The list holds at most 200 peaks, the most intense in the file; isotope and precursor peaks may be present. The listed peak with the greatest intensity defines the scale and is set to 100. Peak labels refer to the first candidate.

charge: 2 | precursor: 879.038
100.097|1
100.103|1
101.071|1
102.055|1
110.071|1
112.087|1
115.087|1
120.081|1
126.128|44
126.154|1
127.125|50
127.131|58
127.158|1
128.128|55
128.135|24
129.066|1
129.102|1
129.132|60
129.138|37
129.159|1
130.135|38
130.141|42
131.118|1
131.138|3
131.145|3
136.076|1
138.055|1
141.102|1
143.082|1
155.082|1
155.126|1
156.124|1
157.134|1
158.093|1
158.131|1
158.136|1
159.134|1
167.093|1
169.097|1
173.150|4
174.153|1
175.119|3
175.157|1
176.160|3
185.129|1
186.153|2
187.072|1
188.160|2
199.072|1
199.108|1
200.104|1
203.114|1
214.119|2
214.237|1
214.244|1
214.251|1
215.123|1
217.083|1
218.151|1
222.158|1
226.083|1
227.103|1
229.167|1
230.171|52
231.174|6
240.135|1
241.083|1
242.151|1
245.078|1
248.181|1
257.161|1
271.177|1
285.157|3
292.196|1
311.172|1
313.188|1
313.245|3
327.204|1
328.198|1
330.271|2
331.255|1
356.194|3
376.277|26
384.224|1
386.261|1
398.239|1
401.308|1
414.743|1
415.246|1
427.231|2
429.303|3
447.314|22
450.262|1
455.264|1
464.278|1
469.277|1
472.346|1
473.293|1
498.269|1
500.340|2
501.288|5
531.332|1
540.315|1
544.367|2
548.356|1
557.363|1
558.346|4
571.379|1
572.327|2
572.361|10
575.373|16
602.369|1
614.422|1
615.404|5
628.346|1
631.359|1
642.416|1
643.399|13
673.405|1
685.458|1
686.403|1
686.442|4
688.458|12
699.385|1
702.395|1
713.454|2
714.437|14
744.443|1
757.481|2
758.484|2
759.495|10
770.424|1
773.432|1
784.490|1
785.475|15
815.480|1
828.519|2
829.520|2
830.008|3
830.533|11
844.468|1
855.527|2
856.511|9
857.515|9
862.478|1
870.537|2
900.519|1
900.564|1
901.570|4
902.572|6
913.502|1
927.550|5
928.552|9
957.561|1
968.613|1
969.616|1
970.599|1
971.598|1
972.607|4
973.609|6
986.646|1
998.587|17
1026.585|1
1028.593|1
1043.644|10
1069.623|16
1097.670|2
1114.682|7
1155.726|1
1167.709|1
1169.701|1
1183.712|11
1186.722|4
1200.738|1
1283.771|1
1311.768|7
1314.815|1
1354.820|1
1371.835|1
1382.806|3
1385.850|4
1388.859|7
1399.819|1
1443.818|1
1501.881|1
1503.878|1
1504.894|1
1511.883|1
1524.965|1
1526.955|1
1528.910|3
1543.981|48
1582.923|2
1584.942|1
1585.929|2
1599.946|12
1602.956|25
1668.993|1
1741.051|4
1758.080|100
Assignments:
  376.277 y1
  447.314 y2
  575.373 y3
  688.458 y4
  759.495 y5
  830.533 y6
  901.570 y7
  972.607 y8
  1043.644 y9
  1114.682 y10
  572.361 b3
  643.399 b4
  714.437 b5
  785.475 b6
  856.511 b7
  927.550 b8
  464.278 b8^2
  998.587 b9
  1069.623 b10
  429.303 y2-H2O
  557.363 y3-H2O
  558.346 y3-NH3
  544.367 a3
  615.404 a4
  686.442 a5
  757.481 a6
  828.519 a7
  214.119 AAA internal
  285.157 AAAA internal
  313.188 ALQ internal
  327.204 AAAL internal
  384.224 AALQ internal
  500.340 K(tmt)AA internal
  571.379 K(tmt)AAA internal
  101.071 Imm-Q
  230.171 cleaved tag
  126.128 reporter
  127.125 reporter
  127.131 reporter
  128.128 reporter
  128.135 reporter
  129.132 reporter
  129.138 reporter
  130.135 reporter
  130.141 reporter
  131.138 reporter
  131.145 reporter
  231.174 cleaved tag iso1
  857.515 b7 iso1
Peptide call: VDK(tmt)AAAAAAALQAK(tmt)
How sure: 99%
Theoretical neutral mass: 1756.0613 Da
Bonds covered: 11 of 13
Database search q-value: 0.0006
Protein: Large ribosomal subunit protein uL4 (RPL4, P36578)

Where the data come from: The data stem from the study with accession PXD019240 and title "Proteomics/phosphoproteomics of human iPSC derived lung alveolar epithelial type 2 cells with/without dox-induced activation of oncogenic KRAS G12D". organism=Homo sapiens. Sample details: strain: iPSC line with NKX2-1 GFP and SFTPC tdTomato reporters; material: iPSC-derived alveolar epithelial type 2 cells; genotype: doxycycline-inducible KRAS G12D in AAVS1; extract: whole proteome; tmt mix: doxycycline vs vehicle. Proteins were cut into peptides with trypsin. What were the spectra measured on? Q Exactive HF-X. Peaks come from MaxQuant's processed lists, in which most multiply charged fragments are given as 1+.